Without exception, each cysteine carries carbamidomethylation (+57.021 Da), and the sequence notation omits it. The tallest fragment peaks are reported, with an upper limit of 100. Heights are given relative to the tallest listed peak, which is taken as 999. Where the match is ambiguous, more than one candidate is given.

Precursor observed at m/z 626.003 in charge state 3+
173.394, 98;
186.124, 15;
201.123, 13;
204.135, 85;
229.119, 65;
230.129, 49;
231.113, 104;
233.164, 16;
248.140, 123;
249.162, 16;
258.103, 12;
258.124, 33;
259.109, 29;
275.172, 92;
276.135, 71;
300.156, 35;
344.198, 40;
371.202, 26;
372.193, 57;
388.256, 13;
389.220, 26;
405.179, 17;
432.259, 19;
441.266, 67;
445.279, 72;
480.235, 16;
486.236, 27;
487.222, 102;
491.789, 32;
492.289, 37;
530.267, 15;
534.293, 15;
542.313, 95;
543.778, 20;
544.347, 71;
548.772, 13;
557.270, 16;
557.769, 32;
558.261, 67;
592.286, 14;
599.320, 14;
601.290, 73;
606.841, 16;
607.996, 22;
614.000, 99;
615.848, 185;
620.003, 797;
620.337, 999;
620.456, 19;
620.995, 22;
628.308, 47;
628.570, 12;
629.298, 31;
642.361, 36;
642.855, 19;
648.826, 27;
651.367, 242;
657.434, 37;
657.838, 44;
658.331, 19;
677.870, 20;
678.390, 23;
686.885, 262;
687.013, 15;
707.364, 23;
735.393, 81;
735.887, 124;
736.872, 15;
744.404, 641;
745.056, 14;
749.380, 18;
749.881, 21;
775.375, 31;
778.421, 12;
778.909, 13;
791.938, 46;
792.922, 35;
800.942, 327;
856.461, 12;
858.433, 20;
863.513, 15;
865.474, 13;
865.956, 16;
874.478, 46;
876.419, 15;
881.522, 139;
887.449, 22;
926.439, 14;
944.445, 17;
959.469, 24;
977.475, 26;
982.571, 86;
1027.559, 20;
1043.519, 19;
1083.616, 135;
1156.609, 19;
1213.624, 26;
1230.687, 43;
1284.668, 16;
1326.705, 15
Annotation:
204.135: y2
275.172: y3
388.256: y4
445.279: y5
544.347: y6
657.434: y7
881.522: y9
441.266: y9²⁺
982.571: y10
491.789: y10²⁺
1083.616: y11
542.313: y11²⁺
1230.687: y12
615.848: y12²⁺
651.367: y13²⁺
686.885: y14²⁺
744.404: y15²⁺
800.942: y16²⁺
534.293: y16³⁺
874.478: y17²⁺
276.135: b2
389.220: b3
186.124: y2-H2O
863.513: y9-H2O
432.259: y9-H2O²⁺
606.841: y12-H2O²⁺
642.361: y13-H2O²⁺
642.855: y13-NH3²⁺
735.393: y15-H2O²⁺
791.938: y16-H2O²⁺
865.474: y17-H2O²⁺
865.956: y17-NH3²⁺
258.124: b2-H2O
259.109: b2-NH3
372.193: b3-NH3
486.236: b4-H2O
487.222: b4-NH3
557.270: b5-H2O
558.261: b5-NH3
628.308: b6-H2O
629.298: b6-NH3
775.375: b7-H2O
977.475: b9-H2O
557.769: b10-H2O²⁺
601.290: b11-H2O²⁺
707.364: b13-H2O²⁺
248.140: a2
620.003: p-H2O³⁺
201.123: internal-SL
229.119: internal-ID
300.156: internal-IDA
405.179: internal-DAAF
492.289: y10²⁺+i
620.337: p-H2O³⁺+i
Best hit: QFIDAAFTTHSLVGLAGK - confident
Modifications: none | Chemical formula: C86H134N22O25 | Monoisotopic mass: 1874.9890 Da | Intensity explained: 82% | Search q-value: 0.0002 | Protein match: Ycf48-like protein (FEAC_01790, A0A0D8FZ06) | Protein positions: 201-218 | Protein's organism: Ferrimicrobium acidiphilum | Observed mass: 1874.987 Da

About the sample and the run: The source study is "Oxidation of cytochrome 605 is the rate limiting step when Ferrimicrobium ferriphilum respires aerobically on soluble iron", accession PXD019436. Sampled organism(s): Ferrimicrobium acidiphilum DSM 19497. Protease: trypsin. Fragmentation was carried out by HCD, with Orbitrap Fusion as the instrument.